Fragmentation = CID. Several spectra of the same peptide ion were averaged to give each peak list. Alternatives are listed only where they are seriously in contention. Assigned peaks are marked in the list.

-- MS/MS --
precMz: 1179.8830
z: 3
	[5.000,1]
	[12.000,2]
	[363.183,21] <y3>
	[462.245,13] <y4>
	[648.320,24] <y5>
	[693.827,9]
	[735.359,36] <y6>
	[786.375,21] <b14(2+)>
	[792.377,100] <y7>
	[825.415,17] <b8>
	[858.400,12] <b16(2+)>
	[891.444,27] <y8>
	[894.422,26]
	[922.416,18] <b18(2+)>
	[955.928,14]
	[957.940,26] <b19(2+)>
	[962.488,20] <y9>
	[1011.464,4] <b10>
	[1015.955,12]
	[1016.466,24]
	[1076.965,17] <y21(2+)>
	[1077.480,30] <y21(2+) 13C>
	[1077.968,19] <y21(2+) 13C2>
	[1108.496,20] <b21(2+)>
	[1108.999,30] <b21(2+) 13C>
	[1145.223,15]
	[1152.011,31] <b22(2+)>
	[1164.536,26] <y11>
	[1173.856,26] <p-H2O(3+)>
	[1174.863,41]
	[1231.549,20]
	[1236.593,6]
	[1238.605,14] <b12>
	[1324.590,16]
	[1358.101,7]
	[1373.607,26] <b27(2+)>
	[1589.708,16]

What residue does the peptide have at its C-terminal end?
Lysine, i.e. K.

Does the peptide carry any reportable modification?
No, none.

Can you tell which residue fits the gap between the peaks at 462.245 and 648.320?
The gap amounts to 186.075; the matching residue is tryptophan (W) at residue mass 186.079.

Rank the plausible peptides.
LIHSGGPYGENLFWGSAGADWSASDAVGSWVSEK
ID confidence: 99%
Not ruled out: n/a

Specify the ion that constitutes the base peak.
m/z 792.377 represents y7, namely the last 7 residues (GSWVSEK), charge 1+.

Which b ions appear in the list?
b8, b10, b12, b14, b16, b18, b19, b21, b22 and b27.